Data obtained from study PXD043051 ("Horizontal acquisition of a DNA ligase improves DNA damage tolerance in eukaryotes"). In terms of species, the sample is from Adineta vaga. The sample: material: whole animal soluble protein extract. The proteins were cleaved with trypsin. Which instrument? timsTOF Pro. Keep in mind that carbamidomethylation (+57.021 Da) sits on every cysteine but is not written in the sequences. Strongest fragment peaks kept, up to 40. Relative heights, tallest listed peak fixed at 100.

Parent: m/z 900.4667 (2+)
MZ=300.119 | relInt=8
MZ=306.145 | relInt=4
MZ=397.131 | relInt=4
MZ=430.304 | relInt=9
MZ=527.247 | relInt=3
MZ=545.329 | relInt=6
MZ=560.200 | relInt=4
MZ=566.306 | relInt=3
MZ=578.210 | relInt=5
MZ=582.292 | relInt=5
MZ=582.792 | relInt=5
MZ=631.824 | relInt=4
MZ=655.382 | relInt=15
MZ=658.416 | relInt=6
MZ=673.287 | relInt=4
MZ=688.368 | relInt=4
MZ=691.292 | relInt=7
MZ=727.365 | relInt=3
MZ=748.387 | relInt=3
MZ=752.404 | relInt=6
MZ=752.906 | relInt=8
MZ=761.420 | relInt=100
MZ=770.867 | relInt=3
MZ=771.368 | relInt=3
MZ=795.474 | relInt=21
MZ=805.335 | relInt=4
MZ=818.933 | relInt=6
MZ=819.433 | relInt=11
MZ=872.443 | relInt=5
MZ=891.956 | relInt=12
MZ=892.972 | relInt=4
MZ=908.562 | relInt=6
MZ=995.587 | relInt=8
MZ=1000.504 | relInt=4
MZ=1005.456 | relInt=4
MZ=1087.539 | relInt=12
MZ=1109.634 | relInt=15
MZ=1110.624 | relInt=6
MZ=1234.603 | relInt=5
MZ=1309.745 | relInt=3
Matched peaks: 300.12 = internal PDS, 430.30 = y(4), 527.25 = internal PDSLN, 545.33 = y(5), 560.20 = b(5)-H2O, 578.21 = b(5), 655.38 = y(12)^2+, 658.42 = y(6), 673.29 = b(6)-H2O, 691.29 = b(6), 752.40 = y(14)-H2O^2+, 752.91 = y(14)-NH3^2+, 761.42 = y(14)^2+, 770.87 = b(14)^2+, 771.37 = b(14)^2+ M+1, 795.47 = y(7), 805.34 = b(7), 818.93 = y(15)^2+, 819.43 = y(15)^2+ M+1, 891.96 = precursor-NH3^2+, 908.56 = y(8), 995.59 = y(9), 1005.46 = b(9), 1109.63 = y(10), 1309.75 = y(12)
Top hit: YDPDSLNSLHIDAVIK
Confidence in the match: firm, 99%
Other candidates: none found
PTMs: none; Elemental formula: C80H126N20O27; Monoisotopic mass: 1798.9101 Da; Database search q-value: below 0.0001; Source protein: PCI domain-containing protein (XAT740_LOCUS59073, A0A816GBM7); Protein positions: 488-503; Measured neutral mass: 1798.919 Da; Residues the ladder does not order: P3-D4, A13-V14, I15-K16